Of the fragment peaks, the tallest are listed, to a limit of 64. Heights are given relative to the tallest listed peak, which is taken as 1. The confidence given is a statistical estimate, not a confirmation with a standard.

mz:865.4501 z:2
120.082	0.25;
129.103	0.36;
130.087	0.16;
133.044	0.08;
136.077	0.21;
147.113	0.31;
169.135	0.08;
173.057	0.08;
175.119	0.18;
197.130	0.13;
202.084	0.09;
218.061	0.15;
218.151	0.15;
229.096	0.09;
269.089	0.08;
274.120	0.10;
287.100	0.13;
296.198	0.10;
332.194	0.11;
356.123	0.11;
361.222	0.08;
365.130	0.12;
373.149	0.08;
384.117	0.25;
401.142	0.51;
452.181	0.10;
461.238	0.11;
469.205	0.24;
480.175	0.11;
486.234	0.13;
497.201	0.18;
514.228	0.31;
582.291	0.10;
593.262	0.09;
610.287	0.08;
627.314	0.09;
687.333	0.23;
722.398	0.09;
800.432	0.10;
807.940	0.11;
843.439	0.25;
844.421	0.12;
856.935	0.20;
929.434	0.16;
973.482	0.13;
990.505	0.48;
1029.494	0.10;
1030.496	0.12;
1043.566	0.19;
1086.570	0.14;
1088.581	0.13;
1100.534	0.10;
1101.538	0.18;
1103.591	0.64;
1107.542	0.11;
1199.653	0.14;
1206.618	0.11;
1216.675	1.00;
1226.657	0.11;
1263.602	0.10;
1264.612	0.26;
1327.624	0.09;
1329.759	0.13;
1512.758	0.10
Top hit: DGNNILLFRPEENAK
Confidence in the match: 0.99
Formula: C75H120N22O25
Monoisotopic mass: 1728.8795 Da
Mass error: +3.6 ppm
Matched intensity: 65%
Bond coverage: 13 of 14
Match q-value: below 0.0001
Interpreted peaks: y10 = 1216.675; y9 = 1103.591; b4 = 401.142; y8 = 990.505; y1-H2O = 129.103; b5 = 514.228; y1 = 147.113; b4-NH3 = 384.117; imm. F = 120.082; y7 = 843.439; y6 = 687.333; precursor-NH3(2+) = 856.935; b9 = 1043.566; b5-NH3 = 497.201; y1-NH3 = 130.087; y2 = 218.151; y10-NH3 = 1199.653; y9-NH3 = 1086.570; y11 = 1329.759; a5 = 486.234; y8-NH3 = 973.482; b3 = 287.100; y3 = 332.194; y14(2+) = 807.940; y4 = 461.238; b13 = 1512.758; y12(2+) = 722.398; NN internal = 229.096; b6 = 627.314; b2 = 173.057; b3-H2O = 269.089; a4 = 373.149; b6-NH3 = 610.287

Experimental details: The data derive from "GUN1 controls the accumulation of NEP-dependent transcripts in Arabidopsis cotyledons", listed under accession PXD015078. organism=Arabidopsis thaliana. Protease used: trypsin. Note that the instrument was Q Exactive.